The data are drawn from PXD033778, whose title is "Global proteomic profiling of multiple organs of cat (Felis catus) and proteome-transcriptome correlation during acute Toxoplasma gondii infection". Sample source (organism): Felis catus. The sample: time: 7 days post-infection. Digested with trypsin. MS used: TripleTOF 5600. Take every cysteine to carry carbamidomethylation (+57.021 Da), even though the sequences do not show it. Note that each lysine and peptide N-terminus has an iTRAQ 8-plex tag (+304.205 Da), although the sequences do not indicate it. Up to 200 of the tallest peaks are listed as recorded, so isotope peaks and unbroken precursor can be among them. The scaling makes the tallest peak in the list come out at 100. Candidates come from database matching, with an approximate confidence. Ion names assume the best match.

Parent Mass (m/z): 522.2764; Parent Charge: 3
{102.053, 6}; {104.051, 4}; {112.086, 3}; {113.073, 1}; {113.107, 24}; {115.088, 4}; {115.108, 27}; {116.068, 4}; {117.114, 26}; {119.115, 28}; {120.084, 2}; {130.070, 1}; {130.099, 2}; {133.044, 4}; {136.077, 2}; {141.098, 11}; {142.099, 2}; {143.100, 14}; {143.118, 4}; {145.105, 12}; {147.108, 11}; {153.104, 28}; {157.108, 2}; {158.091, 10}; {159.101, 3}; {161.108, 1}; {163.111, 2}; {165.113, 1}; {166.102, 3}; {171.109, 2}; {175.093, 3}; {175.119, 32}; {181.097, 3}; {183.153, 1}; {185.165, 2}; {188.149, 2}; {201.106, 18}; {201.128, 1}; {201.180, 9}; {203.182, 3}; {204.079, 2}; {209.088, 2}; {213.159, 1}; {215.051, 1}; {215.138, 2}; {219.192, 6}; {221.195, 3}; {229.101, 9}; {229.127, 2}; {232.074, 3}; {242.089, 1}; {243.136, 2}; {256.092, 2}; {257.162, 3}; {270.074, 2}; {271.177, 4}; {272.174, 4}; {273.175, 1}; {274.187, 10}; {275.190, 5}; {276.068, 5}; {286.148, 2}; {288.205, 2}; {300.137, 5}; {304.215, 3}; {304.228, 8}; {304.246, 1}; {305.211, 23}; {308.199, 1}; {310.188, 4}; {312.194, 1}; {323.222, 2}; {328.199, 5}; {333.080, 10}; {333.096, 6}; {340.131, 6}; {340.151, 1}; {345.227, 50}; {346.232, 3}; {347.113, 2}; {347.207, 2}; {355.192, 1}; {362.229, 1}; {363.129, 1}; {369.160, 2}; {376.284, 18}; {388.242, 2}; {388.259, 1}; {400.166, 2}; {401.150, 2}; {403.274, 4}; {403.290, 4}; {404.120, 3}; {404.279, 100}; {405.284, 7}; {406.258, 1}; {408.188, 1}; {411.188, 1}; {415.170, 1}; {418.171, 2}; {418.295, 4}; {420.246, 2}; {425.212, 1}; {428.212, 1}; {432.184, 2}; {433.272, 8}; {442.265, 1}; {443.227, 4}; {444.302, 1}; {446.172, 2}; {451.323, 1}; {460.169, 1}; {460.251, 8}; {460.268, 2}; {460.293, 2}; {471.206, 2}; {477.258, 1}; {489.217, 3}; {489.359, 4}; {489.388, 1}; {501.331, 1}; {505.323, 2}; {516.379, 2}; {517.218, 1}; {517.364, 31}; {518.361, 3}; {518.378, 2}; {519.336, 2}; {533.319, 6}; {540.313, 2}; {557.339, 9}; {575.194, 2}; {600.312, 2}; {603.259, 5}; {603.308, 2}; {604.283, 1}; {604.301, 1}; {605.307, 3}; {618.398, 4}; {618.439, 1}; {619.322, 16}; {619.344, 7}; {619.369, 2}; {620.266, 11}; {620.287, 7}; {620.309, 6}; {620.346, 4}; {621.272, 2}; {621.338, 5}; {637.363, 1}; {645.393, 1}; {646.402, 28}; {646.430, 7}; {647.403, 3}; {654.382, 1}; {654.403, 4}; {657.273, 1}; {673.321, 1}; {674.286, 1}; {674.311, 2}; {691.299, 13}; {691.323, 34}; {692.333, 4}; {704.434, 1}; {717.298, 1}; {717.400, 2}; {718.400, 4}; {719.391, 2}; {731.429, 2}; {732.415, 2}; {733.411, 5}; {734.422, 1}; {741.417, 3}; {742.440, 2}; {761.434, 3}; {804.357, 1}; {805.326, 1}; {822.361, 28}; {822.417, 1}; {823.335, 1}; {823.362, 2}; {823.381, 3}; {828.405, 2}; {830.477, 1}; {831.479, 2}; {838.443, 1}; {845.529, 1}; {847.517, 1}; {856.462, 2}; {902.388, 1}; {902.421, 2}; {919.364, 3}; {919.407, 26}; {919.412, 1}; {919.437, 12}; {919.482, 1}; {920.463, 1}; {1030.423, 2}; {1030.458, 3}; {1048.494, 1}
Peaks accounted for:
ion	m/z
b1	404.279
y3	345.227
y6	691.323
y1	175.119
b2	517.364
b3	646.402
y7	822.361
reporter ion	119.115
reporter ion	115.108
reporter ion	117.114
y8	919.407
reporter ion	113.107
whole tag	305.211
int(PM-CO)	201.106
a1	376.284
y1-NH3	158.091
int(PM)	229.101
y4	460.251
y5	620.287
b1 iso1	405.284
int(PMA)	300.137
y3-NH3	328.199
y5-NH3	603.259
imm. C(cam)	133.044
y4-NH3	443.227
imm. M	104.051
y2-NH3	271.177
y3 iso1	346.232
y9-H2O	1030.458
b3 iso1	647.403
int(AC)	232.074
imm. R-NH3	112.086
int(PMACD)	575.194
y7 iso1	823.362
int(IE)	243.136
int(AC-CO)	204.079
y1-H2O	157.108
y2	288.205
int(CDGL)	446.172
int(IE-CO)	215.138
y8-NH3	902.388
y7-H2O	804.357
y6-NH3	674.286
int(PMAC)	460.169
y6-H2O	673.321
y7-NH3	805.326
Peptide call: VIEPMACDGLR (0.99)
Chemical formula: C59[13C]7H113N18[15N]O20S2
Theoretical neutral mass: 1563.8056 Da
Precursor mass error: +1.1 ppm
Intensity explained: 54%
From protein: Calcium-transporting ATPase (ATP2B2, A0ABI7X1I9)
Location: 660-670
Taxon: Felis catus